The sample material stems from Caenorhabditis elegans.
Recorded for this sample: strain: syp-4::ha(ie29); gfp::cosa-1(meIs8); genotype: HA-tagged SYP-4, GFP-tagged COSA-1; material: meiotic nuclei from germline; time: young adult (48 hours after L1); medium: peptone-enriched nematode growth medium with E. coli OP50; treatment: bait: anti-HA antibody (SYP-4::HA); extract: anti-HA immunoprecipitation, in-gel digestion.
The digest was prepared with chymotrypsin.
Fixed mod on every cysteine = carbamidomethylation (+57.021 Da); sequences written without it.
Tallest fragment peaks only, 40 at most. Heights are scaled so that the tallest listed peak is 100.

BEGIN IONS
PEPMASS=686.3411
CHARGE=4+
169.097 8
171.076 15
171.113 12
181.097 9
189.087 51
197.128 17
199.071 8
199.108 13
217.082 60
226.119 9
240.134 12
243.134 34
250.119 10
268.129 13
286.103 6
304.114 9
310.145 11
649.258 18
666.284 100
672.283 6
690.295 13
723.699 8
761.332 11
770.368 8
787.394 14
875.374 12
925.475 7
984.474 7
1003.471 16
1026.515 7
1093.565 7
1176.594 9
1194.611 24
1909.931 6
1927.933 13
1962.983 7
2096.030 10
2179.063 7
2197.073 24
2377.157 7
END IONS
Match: SESEKEANKPLGDREKEPATPTSEL
Reliability: 0.90
Mods: none | Molecular formula: C114H188N32O46 | Calculated monoisotopic mass: 2741.3355 Da | Precursor error: -0.1 ppm | Matched intensity: 53% | Backbone bonds with an ion: 9 of 24 | Source protein: Small-subunit processome Utp12 domain-containing protein (CELE_T10B5.3, O76407) | Location: 46-70 | Precursor neutral mass: 2741.335 Da | Order not fixed by the main ion series: S1-E2, E4-E6, P10-E17, P18-A19, P21-L25
Marked peaks:
| m/z | ion |
|---|---|
| 169.097 | internal PA |
| 171.113 | internal LG |
| 181.097 | internal TP-H2O |
| 189.087 | a2 |
| 199.071 | b2-H2O |
| 199.108 | internal TP |
| 217.082 | b2 |
| 243.134 | y2-H2O |
| 286.103 | b3-H2O |
| 304.114 | b3 |
| 672.283 | b6-H2O |
| 690.295 | b6 |
| 761.332 | b7 |
| 875.374 | b8 |
| 1003.471 | b9 |
| 1909.931 | b17-H2O |
| 1927.933 | b17 |
| 2096.030 | b19 |
| 2179.063 | b20-H2O |
| 2197.073 | b20 |
| 2377.157 | b22-H2O |